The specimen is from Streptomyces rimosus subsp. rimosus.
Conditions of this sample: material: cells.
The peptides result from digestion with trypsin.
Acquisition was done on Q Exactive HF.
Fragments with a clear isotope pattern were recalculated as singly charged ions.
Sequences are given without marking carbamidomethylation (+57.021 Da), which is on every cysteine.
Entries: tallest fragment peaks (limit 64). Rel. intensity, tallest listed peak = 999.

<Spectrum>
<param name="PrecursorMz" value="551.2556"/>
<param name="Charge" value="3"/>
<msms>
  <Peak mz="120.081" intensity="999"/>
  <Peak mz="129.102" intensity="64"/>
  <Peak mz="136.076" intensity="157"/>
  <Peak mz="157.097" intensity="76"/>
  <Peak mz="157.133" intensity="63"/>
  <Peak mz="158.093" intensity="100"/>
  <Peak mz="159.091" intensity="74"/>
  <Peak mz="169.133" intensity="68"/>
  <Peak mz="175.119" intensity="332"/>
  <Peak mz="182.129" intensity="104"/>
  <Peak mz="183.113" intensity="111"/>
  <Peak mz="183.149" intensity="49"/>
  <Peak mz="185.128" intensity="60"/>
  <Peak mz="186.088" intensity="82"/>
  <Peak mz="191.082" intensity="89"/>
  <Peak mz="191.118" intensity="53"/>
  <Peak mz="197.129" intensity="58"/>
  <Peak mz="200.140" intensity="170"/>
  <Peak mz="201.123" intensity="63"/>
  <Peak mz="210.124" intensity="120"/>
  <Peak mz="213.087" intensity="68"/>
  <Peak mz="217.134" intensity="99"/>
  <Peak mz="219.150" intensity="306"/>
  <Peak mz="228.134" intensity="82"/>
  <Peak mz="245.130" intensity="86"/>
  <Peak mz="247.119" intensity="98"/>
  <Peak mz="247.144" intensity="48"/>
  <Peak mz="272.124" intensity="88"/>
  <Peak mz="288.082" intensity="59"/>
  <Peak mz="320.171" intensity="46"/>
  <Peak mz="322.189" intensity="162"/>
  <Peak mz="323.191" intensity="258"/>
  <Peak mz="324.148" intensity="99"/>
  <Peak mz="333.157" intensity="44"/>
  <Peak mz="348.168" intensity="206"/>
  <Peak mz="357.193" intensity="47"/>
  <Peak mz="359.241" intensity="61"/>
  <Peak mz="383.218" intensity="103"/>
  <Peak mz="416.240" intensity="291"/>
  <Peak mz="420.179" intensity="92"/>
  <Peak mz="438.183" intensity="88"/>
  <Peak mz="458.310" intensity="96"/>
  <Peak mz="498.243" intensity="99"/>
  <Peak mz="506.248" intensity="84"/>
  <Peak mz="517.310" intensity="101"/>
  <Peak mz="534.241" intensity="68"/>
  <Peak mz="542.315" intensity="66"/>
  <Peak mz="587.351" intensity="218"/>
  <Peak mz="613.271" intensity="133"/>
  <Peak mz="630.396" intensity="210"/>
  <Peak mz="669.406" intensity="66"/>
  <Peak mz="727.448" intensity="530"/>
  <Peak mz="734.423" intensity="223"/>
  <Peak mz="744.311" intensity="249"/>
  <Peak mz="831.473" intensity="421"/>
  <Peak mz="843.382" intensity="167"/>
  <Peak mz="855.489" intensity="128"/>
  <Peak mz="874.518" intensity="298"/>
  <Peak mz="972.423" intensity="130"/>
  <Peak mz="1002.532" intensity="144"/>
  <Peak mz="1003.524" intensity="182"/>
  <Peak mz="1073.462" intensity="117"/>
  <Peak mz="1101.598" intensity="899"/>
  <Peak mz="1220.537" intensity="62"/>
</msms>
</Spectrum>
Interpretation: FVNAFTEVMDDAHR
Assignment confidence: 99%
Modified residues: none
Molecular formula: C72H106N20O23S
Theoretical neutral mass: 1650.7460 Da
Error: -0.6 ppm
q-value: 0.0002
Taxon: Streptomyces rimosus
Observed mass: 1650.745 Da
Peak labels:
immonium F: 120.081
y1-NH3: 158.093
y1: 175.119
a2: 219.150
b2: 247.144
int NAF: 333.157
y3: 383.218
y4: 498.243
y5: 613.271
y6: 744.311
y7: 843.382
y8: 972.423
y9: 1073.462
y10: 1220.537